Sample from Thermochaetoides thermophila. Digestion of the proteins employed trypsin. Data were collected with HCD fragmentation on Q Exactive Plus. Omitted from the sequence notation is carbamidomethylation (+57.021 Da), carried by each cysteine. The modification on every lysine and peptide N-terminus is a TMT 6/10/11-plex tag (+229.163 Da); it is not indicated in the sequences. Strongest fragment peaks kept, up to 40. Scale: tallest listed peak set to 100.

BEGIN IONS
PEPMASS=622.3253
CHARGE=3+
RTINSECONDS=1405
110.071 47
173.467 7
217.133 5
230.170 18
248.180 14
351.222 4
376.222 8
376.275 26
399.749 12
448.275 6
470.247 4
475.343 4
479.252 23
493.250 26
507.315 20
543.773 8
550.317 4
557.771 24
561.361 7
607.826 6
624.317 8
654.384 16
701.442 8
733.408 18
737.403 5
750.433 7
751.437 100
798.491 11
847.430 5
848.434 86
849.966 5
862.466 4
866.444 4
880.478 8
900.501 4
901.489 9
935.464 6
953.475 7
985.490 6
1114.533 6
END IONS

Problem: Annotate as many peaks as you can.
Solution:
110.07 → Imm-H
230.17 → cleaved tag
376.22 → y(4)++
376.28 → y(1)
448.28 → b(2)
493.25 → b(7)++
507.32 → y(2)
557.77 → b(8)++
561.36 → b(3)
654.38 → y(3)
733.41 → b(5)
751.44 → y(4)
848.43 → b(6)
862.47 → y(5)-H2O
880.48 → y(5)
985.49 → b(7)
1114.53 → b(8)

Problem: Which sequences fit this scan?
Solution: AFIGDDHEPFMK (prob. 99%)

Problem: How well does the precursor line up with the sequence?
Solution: The theoretical m/z is 622.3271, which gives an error of -2.9 ppm.

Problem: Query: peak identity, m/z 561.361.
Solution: That peak, m/z 561.361, is b(3): the first 3 residues (AFI), charge 1+.